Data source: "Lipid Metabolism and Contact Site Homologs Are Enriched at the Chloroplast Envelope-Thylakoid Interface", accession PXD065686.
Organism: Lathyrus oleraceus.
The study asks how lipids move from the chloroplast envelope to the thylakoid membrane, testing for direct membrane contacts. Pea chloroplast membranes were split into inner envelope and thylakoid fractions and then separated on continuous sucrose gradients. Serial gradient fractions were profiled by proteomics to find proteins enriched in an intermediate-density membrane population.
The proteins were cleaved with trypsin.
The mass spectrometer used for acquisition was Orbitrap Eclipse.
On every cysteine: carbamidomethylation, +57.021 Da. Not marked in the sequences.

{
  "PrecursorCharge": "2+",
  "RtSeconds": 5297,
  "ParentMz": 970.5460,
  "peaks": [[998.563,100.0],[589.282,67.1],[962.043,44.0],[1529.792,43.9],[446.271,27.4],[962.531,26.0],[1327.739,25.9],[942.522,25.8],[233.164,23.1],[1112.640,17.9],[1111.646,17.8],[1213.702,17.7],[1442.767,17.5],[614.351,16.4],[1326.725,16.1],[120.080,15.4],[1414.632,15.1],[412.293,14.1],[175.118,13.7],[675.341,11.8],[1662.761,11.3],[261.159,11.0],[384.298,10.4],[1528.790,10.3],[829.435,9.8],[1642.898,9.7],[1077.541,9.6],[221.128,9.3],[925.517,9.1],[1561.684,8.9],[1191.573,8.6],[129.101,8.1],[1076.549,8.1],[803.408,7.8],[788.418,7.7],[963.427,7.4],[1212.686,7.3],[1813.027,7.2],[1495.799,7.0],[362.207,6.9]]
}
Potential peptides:
  KGLLSDNTLPLLNDSALR [0.99]
Modifications: none
Chemical formula: C84H146N24O28
Monoisotopic mass: 1939.0738 Da
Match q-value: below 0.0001
Source protein: SAM domain-containing protein (KIW84_052208, A0A9D4WM32)
Protein positions: 220-237
Taxon: Pisum sativum
Order not shown by the fragments: K1-L4, S5-D6, P10-L11, N13-D14, S15-L17
Peak labels: 998.563 (y9), 962.043 (prec-NH3++), 446.271 (y4), 1327.739 (y12 M+1), 942.522 (b9), 1112.640 (y10 M+1), 1111.646 (y10), 614.351 (b6), 1326.725 (y12), 412.293 (b4), 175.118 (y1), 675.341 (y6), 384.298 (a4), 1528.790 (y14), 829.435 (b8), 788.418 (y7), 1212.686 (y11)